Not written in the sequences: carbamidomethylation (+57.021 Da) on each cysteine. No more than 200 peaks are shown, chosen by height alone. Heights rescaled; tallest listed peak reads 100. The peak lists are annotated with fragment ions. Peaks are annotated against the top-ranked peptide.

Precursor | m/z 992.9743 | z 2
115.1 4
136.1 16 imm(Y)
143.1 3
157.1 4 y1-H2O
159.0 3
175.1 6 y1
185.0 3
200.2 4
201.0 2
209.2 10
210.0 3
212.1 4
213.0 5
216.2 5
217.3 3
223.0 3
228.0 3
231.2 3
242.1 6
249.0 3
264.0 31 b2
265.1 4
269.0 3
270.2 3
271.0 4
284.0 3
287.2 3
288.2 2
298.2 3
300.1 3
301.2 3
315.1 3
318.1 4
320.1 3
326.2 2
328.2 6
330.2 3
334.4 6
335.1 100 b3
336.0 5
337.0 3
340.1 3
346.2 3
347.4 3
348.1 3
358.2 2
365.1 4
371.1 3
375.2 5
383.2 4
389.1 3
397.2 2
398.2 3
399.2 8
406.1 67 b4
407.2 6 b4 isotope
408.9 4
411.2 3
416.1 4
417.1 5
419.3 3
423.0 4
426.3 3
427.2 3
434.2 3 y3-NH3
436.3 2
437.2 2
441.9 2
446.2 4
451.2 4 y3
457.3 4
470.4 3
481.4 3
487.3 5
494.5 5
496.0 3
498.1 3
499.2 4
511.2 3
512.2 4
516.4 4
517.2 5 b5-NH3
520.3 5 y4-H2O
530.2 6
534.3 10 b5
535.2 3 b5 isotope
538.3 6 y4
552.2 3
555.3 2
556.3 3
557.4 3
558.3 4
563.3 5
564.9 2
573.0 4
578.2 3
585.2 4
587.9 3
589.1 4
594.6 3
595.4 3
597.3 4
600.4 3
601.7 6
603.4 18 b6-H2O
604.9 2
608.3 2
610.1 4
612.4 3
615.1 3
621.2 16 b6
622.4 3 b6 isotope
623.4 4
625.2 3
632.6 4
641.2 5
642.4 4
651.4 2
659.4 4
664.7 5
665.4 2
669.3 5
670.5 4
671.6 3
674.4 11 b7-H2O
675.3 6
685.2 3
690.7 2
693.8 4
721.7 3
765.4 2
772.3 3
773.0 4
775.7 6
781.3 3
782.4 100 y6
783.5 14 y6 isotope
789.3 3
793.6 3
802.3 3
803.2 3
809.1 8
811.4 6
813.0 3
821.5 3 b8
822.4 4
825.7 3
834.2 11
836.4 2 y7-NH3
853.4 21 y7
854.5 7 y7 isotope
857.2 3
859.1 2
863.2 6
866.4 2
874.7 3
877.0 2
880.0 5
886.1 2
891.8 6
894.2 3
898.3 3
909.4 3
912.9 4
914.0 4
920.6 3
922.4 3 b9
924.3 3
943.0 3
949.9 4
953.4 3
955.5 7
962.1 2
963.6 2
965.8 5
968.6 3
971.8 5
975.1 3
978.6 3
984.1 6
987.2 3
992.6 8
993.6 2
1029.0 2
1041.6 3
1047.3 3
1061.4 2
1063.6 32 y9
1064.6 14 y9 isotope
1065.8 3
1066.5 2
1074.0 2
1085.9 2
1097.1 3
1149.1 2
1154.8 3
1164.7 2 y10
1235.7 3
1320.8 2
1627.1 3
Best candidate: (carb)-GYAAQSAETPLAPFSFER
Match probability: 90%
Mods: carbamylation on the N-terminus | Intensity explained: 46% | Cleavages seen: 12 of 17 | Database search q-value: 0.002 | Precursor neutral mass: 1983.934 Da | Order taken from the database: G1-Y2, A7-E8, P10-L11, P13-F14, F16-E17

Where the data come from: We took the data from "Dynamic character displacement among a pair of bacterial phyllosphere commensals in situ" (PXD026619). Species listed for the study: Rhizobium sp. Leaf68 and Sphingomonas sp. Leaf257. Peptides were generated by digestion with trypsin. The measurements used Orbitrap Fusion as the mass spectrometer and HCD for fragmentation. The fragment scans are low resolution (about ±0.5 m/z).